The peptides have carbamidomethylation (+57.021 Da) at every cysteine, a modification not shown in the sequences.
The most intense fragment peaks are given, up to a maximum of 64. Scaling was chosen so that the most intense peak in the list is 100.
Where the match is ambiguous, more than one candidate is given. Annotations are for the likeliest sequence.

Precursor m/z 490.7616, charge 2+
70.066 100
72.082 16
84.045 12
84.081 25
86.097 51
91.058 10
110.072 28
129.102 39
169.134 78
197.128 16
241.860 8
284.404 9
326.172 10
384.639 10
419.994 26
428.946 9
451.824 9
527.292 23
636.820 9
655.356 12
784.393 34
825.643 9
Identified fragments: 527.292 is y5; 655.356 is y6 +Q; 784.393 is y7 +E; 197.128 is b2 +PV; 326.172 is b3 +E; 169.134 is a2; 70.066 is Imm-P; 72.082 is Imm-V; 84.045 is Imm-E-H2O
Likeliest peptide: PVEQGPTPR (0.70); or another sequence or form (0.30)

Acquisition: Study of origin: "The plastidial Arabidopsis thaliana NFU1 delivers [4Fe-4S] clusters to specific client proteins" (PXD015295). The analysed material came from Arabidopsis thaliana. The study examines which chloroplast iron-sulfur proteins receive [4Fe-4S] clusters from the Arabidopsis transfer protein NFU1. Sample details: material: seedlings; time: 14 days; extract: anti-GFP co-immunoprecipitate. Proteins were digested with trypsin. The instrument in this experiment was Q Exactive. Fragment m/z values are singly charged equivalents where a charge could be assigned, and as recorded otherwise.